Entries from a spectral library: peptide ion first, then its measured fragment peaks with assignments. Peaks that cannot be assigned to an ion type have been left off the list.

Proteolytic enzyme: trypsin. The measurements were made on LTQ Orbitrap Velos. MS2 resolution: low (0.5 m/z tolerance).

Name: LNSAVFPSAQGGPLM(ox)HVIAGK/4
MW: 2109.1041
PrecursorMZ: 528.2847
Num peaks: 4
487.45 24 y5
519.38 100 y10^2
548.39 27 y11^2
632.32 21 b6
Match probability: 0.90

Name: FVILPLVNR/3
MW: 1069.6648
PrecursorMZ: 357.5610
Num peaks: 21
194.66 9 y3^2
219.12 4 a2
247.13 8 b2
285.77 25 b5^2
289.19 32 y2
299.82 23 y5^2
342.39 26 b6^2
388.29 100 y3
389.27 18 y3 M+1
391.96 14 b7^2
412.91 6 y7^2
473.35 18 b4
474.36 4 b4 M+1
501.40 13 y4
502.41 4 y4 M+1
570.43 42 b5
571.43 14 b5 M+1
598.46 6 y5
599.43 2 y5 M+1
683.49 17 b6
684.48 7 b6 M+1
Match probability: 0.99